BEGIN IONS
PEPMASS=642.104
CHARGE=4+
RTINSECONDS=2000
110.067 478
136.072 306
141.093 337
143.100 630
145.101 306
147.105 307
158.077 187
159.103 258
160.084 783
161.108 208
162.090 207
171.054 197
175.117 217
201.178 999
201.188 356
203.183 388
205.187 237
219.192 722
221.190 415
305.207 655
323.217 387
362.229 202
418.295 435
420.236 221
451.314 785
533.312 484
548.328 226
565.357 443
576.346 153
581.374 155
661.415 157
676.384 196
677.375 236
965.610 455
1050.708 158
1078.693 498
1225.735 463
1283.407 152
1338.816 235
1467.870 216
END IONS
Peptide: (+304.21)-IDK(+304.21)LM(+15.99)IEMDGTENK(+304.21)
P(correct): 98%
Could also be: none close
Intensity explained: 35%
Backbone bonds with an ion: 9 of 13
Stretches of unproven order: M8-E12
Fragment ions: 418.295 = b1+, 451.314 = y1+, 533.312 = b2+, 548.328 = y2-NH3+, 565.357 = y2+, 661.415 = DK(+304.21)L internal, 676.384 = y3-H2O+, 677.375 = y3-NH3+, 965.610 = b3+, 1050.708 = a4+, 1078.693 = b4+, 1225.735 = b5+, 1338.816 = b6+, 1467.870 = b7+

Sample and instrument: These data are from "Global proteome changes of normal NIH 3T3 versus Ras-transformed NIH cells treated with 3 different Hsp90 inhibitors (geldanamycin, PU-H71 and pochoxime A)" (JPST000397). Sample organism: Mus musculus. Conditions of this sample: material: cultured fibroblast cells; time: 24 h treatment; medium: DMEM with 10% fetal bovine serum; mixed in run: normal NIH-3T3 and Ras-transformed NIH-3T3 cells treated with vehicle (DMSO), geldanamycin, PU-H71 or pochoxime A. The digesting enzyme was trypsin. Spectra were acquired on TripleTOF 5600.